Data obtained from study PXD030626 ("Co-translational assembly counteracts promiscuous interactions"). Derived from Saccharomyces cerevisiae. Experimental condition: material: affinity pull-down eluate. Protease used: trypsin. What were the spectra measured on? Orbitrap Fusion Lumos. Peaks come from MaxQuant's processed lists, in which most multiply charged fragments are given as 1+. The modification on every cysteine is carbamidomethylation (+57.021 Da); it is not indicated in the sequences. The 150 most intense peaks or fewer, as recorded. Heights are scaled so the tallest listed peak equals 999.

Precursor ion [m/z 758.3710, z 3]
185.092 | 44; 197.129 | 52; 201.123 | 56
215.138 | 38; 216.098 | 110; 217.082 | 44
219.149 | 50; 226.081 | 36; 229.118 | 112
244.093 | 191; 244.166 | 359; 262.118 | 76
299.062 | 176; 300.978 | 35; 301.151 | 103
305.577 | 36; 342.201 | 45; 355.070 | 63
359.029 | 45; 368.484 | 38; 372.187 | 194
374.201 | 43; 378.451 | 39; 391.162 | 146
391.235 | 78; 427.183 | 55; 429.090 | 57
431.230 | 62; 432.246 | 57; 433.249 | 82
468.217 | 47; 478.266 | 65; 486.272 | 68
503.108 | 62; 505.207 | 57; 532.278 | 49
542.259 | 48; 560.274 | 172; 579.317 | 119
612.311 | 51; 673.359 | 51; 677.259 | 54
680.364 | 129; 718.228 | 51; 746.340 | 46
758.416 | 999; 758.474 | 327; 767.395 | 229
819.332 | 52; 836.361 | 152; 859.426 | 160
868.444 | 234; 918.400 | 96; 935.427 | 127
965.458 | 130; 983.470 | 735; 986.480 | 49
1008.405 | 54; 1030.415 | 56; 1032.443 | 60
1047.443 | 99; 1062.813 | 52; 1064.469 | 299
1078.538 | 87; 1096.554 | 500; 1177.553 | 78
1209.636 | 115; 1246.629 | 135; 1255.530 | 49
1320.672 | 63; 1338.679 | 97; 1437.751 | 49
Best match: NEFNPSFVEILDTSTTSFPK (confidence 99%)
Mods: none | Elemental formula: C103H153N23O35 | Intensity explained: 59% | Bonds covered: 15 of 19 | Protein: Proteasome activator BLM10 (BLM10, P43583) | Residues: 1529-1548 | Taxon: Saccharomyces cerevisiae | Measured neutral mass: 2272.091 Da | Order not fixed by the main ion series: N1-E2, P5-F7, P19-K20
Peaks accounted for: 185.092 is int. PS, 201.123 is int. VE-CO, 216.098 is a2, 217.082 is int. DT, 226.081 is b2-H2O, 229.118 is int. VE, 244.093 is b2, 244.166 is y2, 262.118 is int. FN, 342.201 is int. VEI, 391.162 is b3, 391.235 is y3, 431.230 is int. PSFV, 478.266 is y4, 505.207 is b4, 560.274 is int. PSFVE, 579.317 is y5, 673.359 is int. PSFVEI, 680.364 is y6, 767.395 is y7, 819.332 is b7-NH3, 836.361 is b7, 868.444 is y8, 918.400 is b8-NH3, 935.427 is b8, 965.458 is y9-H2O, 983.470 is y9, 1047.443 is b9-NH3, 1064.469 is b9, 1078.538 is y10-H2O, 1096.554 is y10, 1177.553 is b10, 1209.636 is y11, 1320.672 is y12-H2O, 1338.679 is y12, 1437.751 is y13